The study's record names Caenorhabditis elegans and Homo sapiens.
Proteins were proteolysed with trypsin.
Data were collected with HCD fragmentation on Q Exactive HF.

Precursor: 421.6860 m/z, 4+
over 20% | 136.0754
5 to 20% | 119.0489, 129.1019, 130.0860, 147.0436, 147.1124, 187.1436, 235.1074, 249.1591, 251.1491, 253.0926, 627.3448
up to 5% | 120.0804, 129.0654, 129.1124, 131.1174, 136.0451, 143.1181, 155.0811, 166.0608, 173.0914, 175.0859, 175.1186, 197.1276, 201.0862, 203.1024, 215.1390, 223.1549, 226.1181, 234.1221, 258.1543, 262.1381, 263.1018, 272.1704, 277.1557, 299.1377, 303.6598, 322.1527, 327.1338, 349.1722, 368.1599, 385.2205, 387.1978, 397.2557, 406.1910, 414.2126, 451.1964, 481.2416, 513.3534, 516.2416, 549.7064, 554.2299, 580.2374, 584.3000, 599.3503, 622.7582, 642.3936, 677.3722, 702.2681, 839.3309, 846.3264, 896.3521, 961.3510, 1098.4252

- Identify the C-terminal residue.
  K, lysine.

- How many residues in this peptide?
  It has 14 residues.

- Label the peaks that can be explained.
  [(129.1019, "y1-H2O"), (129.1124, "imm(R)"), (130.0860, "y1-NH3"), (136.0754, "imm(Y)"), (147.1124, "y1"), (223.1549, "int LH-CO"), (249.1591, "int YL-CO"), (251.1491, "int LH"), (253.0926, "int HD"), (262.1381, "y2"), (277.1557, "int YL"), (299.1377, "a2"), (327.1338, "b2"), (349.1722, "y3"), (406.1910, "y4"), (414.2126, "int YLH"), (554.2299, "y10++"), (622.7582, "y11++")]

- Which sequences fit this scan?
  YYLHDDREGEGSDK (99%)